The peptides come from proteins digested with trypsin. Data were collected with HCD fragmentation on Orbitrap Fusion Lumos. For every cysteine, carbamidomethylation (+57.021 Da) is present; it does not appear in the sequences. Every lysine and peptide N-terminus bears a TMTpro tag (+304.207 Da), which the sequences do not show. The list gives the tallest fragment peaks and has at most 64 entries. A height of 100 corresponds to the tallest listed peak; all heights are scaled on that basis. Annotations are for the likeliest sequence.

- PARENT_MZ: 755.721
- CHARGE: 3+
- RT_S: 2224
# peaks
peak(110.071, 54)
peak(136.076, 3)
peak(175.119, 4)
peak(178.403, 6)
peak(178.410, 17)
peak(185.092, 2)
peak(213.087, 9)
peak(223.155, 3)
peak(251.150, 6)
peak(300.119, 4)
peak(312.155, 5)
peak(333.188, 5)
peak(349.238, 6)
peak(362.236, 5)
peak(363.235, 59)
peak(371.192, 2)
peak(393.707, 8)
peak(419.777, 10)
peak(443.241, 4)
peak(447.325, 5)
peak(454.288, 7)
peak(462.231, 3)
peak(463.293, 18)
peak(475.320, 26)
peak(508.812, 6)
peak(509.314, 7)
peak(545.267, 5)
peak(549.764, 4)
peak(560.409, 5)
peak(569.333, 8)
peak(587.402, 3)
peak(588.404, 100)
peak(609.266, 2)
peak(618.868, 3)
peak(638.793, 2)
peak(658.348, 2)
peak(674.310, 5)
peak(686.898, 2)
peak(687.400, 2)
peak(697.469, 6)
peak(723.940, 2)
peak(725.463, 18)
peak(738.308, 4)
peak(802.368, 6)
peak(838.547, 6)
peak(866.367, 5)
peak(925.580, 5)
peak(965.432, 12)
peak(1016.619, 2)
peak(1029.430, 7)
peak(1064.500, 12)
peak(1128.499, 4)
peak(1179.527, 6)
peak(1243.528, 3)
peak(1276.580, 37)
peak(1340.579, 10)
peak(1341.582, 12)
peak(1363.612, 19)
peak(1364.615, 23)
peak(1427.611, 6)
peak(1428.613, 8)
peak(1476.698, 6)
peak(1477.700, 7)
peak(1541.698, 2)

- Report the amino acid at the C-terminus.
  Arginine, written R.

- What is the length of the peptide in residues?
  Length: 17 residues.

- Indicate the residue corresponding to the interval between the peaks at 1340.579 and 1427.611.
  The peaks are 87.032 apart, matching serine (S) with residue mass 87.032.

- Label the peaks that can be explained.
  175.119 [y1 +R], 333.188 [y3 +AS], 462.231 [y4 +E], 609.266 [y5 +M[Oxidation]], 738.308 [y6 +E], 866.367 [y7 +Q], 1029.430 [y8 +Y], 1128.499 [y9 +V], 1243.528 [y10 +D], 1340.579 [y11 +P], 1427.611 [y12 +S], 362.236 [b1 +G], 475.320 [b2 +I], 588.404 [b3 +L], 725.463 [b4 +H], 363.235 [b4 2+], 838.547 [b5 +L], 419.777 [b5 2+], 925.580 [b6 +S], 463.293 [b6 2+], 569.333 [b8 2+ +PD], 618.868 [b9 2+ +V], 545.267 [y5-CH4SO], 674.310 [y6-CH4SO], 802.368 [y7-CH4SO], 965.432 [y8-CH4SO], 1064.500 [y9-CH4SO], 1179.527 [y10-CH4SO], 1276.580 [y11-CH4SO], 1363.612 [y12-CH4SO], 1476.698 [y13-CH4SO], 454.288 [b6-H2O 2+], 447.325 [a2], 560.409 [a3], 697.469 [a4], 185.092 [int(SP)], 213.087 [int(PD)], 223.155 [int(LH-CO)], 251.150 [int(LH)], 300.119 [int(SPD)], 312.155 [int(PDV)], 110.071 [immonium H], 136.076 [immonium Y], 1341.582 [y11 13C], 1364.615 [y12-CH4SO 13C], 1428.613 [y12 13C], 1477.700 [y13-CH4SO 13C]

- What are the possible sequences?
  {"GILHLSPDVYQEM[Oxidation]EASR": "almost certain, 99%"}